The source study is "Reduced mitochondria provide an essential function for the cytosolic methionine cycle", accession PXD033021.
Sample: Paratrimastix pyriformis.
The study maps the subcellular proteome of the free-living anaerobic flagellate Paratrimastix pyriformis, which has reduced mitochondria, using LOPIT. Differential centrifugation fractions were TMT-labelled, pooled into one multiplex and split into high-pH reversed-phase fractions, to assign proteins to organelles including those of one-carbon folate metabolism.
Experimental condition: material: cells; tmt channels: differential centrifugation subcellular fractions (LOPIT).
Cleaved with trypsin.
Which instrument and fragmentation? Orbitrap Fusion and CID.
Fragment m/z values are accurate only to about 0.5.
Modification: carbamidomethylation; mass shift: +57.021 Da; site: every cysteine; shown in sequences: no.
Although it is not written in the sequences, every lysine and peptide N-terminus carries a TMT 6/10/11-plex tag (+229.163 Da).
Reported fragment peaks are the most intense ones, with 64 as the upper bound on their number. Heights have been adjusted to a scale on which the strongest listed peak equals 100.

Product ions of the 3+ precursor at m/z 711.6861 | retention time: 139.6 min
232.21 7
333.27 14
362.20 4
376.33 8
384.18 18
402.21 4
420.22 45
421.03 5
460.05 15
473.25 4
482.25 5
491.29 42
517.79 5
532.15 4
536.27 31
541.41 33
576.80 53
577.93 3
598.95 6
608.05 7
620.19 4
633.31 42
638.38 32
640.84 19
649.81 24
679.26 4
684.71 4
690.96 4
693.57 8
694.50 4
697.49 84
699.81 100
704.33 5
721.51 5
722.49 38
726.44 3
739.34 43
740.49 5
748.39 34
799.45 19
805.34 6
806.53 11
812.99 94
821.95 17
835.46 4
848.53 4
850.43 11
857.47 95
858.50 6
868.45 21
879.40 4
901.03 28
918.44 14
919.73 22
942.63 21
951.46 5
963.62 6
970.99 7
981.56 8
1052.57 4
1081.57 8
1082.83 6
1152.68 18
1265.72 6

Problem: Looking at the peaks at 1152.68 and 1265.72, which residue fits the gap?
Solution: The peaks are 113.04 apart, matching leucine or isoleucine (L/I) with residue mass 113.08.

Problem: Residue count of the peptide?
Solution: 17 amino acid residues.

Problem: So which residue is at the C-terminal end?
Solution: Arginine [R].

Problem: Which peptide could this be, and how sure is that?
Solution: MEEGELYAIETFASTGR
Conf.: almost certain

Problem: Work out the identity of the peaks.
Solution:
y2 232.21
y3 or a1 333.27
y4-H2O 402.21
y4 420.22
y4 M+1 421.03
b6++ 460.05
y9-H2O++ 482.25
y5 491.29
y10-H2O++ 517.79
b7++ 541.41
b8++ 576.80
b9++ 633.31
y6 638.38
y7 739.34
y7 M+1 740.49
b11++ 748.39
b5 805.34
b12-H2O++ 812.99
b12++ 821.95
b13-H2O++ 848.53
y8-H2O 850.43
b13++ 857.47
y8 868.45
b14++ 901.03
b6 918.44
b15-H2O++ 942.63
b15++ 951.46
b16-H2O++ 970.99
y9 981.56
y10 1052.57
b7 1081.57
b8 1152.68
b9 1265.72